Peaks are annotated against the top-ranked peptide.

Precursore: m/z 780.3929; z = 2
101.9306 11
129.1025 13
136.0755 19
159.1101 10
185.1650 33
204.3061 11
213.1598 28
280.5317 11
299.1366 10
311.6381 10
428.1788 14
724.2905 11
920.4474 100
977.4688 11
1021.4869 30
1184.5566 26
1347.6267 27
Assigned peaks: 920.4474: y8; 1021.4869: y9; 1184.5566: y10; 1347.6267: y11; 213.1598: b2; 185.1650: a2; 428.1788: internal-YYT; 136.0755: imm. Y
Peptide matches:
* LVYYTPTFDDAVR	probable
Modifications: none
Chemical formula: C73H106N16O22
Calculated monoisotopic mass: 1558.7668 Da
Precursor mass error: +2.9 ppm
Share of listed intensity explained: 74%
Bond coverage: 4 of 12
Source protein: FAD-dependent oxidoreductase (CPZ25_013115, A0A4P9C9P2)
Residues whose order the peaks leave open: L1-V2, P6-R13

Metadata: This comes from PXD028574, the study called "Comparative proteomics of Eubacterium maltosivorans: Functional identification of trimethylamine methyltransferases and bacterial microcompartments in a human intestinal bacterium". Organism of origin: Eubacterium maltosivorans. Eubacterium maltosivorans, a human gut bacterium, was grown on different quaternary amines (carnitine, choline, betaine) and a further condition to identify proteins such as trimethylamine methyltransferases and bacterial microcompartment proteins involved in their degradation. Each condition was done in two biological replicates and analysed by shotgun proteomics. Experimental condition: material: cells; medium: basal medium with 2.5 g/L peptone and 2.5 g/L yeast extract; time: late exponential phase. Digest: trypsin. Tandem mass spectra were obtained on Orbitrap Exploris 480 by means of HCD fragmentation.